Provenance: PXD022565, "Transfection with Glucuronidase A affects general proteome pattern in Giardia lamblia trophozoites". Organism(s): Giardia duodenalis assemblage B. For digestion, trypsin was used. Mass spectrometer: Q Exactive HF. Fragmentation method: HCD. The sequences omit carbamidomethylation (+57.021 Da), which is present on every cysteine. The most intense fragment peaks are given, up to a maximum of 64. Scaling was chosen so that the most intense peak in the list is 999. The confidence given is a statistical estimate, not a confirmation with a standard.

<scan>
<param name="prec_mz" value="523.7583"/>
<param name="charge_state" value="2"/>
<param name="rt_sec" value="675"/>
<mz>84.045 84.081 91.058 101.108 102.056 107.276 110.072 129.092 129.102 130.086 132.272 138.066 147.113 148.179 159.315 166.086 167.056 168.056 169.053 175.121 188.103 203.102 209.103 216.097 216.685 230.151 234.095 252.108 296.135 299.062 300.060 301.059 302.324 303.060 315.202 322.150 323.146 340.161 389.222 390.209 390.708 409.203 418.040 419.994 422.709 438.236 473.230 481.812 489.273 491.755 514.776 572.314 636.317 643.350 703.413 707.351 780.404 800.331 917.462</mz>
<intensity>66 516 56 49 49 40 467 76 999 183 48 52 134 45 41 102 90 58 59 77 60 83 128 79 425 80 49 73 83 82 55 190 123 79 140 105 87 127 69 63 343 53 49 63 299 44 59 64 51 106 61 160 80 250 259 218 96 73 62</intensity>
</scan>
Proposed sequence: TTHAM(+15.99)VQSR
Chance of being right: 0.99
Modifications: oxidation on M5 | Elemental formula: C41H71N15O15S | Precursor error: +4.4 ppm | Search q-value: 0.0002 | Order taken from the database: Q7-S8
Marked peaks: 84.05 = Q-NH3 immonium | 110.07 = H immonium | 175.12 = y1 | 203.10 = b2 | 322.15 = b3-H2O | 340.16 = b3 | 390.21 = y3 | 390.71 = y7-CH4SO²⁺ | 422.71 = y7²⁺ | 473.23 = y8²⁺ | 489.27 = y4 | 491.76 = precursor-CH4SO²⁺ | 572.31 = y5-CH4SO | 636.32 = y5 | 643.35 = y6-CH4SO | 707.35 = y6 | 780.40 = y7-CH4SO